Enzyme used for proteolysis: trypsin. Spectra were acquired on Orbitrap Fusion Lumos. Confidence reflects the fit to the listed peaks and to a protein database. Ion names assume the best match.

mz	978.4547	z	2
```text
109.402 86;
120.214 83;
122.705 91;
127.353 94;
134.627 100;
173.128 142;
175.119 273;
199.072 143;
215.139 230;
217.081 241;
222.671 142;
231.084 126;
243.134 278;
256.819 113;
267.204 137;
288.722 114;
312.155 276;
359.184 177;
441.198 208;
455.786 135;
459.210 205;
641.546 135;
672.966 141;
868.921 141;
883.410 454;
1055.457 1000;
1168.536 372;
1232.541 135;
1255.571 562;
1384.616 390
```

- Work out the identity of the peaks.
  [(175.119, "y1 +R"), (883.410, "y7"), (1055.457, "y9 +GD"), (1168.536, "y10 +I"), (1255.571, "y11 +S"), (1384.616, "y12 +E"), (243.134, "b2 +EI"), (459.210, "b4 +SE"), (312.155, "b3-H2O"), (441.198, "b4-H2O"), (215.139, "a2"), (199.072, "int(SE-H2O)"), (217.081, "int(SE)")]

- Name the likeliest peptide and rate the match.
  1. EISELESIGDSC(+57.02)YNIAR: 99%